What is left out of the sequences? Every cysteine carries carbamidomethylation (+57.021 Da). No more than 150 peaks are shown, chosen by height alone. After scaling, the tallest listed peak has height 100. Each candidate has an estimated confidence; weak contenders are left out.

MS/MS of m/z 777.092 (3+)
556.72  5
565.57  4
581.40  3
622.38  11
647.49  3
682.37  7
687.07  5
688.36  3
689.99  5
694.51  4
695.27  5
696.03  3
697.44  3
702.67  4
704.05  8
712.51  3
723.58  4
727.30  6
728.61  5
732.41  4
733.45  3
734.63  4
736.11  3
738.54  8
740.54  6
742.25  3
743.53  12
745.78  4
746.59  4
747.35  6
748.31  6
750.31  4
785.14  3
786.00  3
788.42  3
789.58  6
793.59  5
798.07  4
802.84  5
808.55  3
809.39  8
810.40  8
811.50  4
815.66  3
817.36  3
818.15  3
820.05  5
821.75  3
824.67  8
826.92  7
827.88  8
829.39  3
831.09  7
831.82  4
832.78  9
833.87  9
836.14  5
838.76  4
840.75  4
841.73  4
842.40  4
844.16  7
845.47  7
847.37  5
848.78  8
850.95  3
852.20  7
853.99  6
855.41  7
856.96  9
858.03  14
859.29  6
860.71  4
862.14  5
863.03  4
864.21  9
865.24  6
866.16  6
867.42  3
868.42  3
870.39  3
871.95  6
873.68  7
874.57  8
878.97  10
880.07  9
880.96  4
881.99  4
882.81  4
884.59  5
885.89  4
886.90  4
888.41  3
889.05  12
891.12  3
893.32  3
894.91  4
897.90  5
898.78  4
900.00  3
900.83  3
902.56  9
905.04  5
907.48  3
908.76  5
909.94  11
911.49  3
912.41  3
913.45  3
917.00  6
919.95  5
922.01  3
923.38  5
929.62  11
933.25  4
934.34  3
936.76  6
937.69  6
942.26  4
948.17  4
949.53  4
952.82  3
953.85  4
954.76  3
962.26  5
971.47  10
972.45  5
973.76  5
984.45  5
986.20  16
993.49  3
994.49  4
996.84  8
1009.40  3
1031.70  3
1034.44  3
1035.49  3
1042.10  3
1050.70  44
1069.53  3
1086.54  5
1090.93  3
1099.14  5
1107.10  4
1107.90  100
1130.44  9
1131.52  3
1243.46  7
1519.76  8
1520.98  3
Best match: DIIPKEEFSAIYIKPLLENP 0.99
Chemical formula: C110H173N23O32
Explained intensity: 25%
Backbone bonds with an ion: 8 of 19
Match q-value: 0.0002
Order not shown by the fragments: D1-A10, P15-L16, N19-P20
Fragment ions: [(622.38, "b11++"), (682.37, "y6"), (704.05, "b12++"), (864.21, "b15-H2O++"), (929.62, "b16++"), (986.20, "b17++"), (1050.70, "b18++"), (1086.54, "y9"), (1107.90, "y19++ or b19++"), (1130.44, "b10"), (1131.52, "b10 M+1"), (1519.76, "b13")]

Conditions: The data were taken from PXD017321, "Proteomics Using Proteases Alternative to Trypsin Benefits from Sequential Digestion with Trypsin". Source organism: Schizosaccharomyces pombe OY26. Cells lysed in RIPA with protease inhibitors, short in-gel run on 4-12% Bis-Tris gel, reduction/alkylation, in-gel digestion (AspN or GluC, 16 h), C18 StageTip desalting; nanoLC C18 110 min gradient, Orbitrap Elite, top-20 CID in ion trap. Conditions of this sample: strain: oy26; material: whole cell lysate; extract: in-gel digest with AspN. For digestion, Asp-N was used. Fragment spectra were generated by CID and measured on LTQ Orbitrap Elite. Fragment tolerance: 0.5 m/z.